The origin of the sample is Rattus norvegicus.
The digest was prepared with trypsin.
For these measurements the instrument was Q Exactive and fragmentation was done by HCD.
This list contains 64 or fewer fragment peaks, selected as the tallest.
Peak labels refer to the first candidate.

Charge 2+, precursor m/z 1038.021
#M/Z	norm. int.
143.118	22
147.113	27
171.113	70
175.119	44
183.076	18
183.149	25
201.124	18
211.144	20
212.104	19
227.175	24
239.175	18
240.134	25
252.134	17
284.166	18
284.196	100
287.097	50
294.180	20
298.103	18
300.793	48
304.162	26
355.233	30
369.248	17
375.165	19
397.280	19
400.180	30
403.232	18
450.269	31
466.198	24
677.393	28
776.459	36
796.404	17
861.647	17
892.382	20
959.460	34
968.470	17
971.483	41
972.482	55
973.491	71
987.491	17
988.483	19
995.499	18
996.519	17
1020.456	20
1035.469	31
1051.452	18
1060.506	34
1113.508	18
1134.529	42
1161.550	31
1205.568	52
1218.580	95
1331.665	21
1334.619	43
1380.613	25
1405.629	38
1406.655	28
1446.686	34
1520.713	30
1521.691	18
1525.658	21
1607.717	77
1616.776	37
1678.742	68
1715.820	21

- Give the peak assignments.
  175.119 -> y1 +R; 304.162 -> y2 +E; 403.232 -> y3 +V; 1134.529 -> y9; 1205.568 -> y10 +A; 1334.619 -> y11 +E; 1520.713 -> y13 +DA; 1607.717 -> y14 +S; 1678.742 -> y15 +A; 171.113 -> b2 +AV; 284.196 -> b3 +L; 397.280 -> b4 +L; 143.118 -> a2

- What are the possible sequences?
  AVLLASDAEAC(+57.02)TLEEVVER
How sure: 99%

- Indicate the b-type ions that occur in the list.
  b2, b3 and b4.

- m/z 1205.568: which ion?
  The m/z 1205.568 peak is y10, meaning the last 10 residues (ACTLEEVVER), charge 1+.

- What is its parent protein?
  Inverted formin 2 (Inf2, A0ABK0LVR6), residues 347 to 365.